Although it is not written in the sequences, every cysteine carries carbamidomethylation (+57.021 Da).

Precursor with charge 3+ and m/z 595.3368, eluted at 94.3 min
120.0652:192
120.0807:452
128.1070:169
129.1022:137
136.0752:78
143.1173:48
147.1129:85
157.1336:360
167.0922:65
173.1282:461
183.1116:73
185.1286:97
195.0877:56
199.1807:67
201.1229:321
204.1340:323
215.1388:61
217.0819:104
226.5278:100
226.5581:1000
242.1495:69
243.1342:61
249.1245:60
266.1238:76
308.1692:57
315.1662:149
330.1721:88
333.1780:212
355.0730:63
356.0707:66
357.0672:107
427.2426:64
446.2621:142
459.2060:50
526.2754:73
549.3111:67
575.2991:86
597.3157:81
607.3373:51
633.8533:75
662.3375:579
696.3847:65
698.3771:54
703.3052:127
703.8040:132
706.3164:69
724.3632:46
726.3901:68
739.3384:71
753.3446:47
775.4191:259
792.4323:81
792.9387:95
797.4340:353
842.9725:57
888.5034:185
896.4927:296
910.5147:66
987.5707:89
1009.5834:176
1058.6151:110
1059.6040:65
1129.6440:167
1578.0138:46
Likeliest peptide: VTFLGHAAVLISEIEGK [0.99]
Modified residues: none | Molecular formula: C82H134N20O24 | Theoretical neutral mass: 1782.9880 Da | Intensity explained: 62% | Backbone bonds with an ion: 14 of 16 | Taxon: Fervidobacterium changbaicum | Neutral mass: 1782.989 Da | Residues whose order the peaks leave open: F3-G5
Peak assignments:
120.0807,immonium F
129.1022,y1-H2O
147.1129,y1
167.0922,y3²⁺
173.1282,a2
183.1116,b2-H2O
195.0877,int(GH)
201.1229,b2
204.1340,y2
215.1388,int(EI-CO)
217.0819,int(SE)
242.1495,int(AAV)
243.1342,int(EI)
249.1245,int(TF)
266.1238,int(GHA)
308.1692,int(LGH)
315.1662,y3-H2O
333.1780,y3
446.2621,y4
459.2060,int(SEIE)
575.2991,y5
633.8533,y12²⁺
662.3375,y6
726.3901,b7
775.4191,y7
792.4323,y15²⁺
792.9387,y15²⁺ 13C
797.4340,b8
842.9725,y16²⁺
888.5034,y8
896.4927,b9
987.5707,y9
1009.5834,b10
1058.6151,y10
1129.6440,y11

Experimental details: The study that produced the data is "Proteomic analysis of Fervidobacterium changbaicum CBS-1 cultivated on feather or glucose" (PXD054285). Taxonomy: Fervidobacterium changbaicum. Experimental condition: strain: CBS-1; genome: CP026721. Proteins were proteolysed with trypsin. Instrument for these spectra: Orbitrap Exploris 480.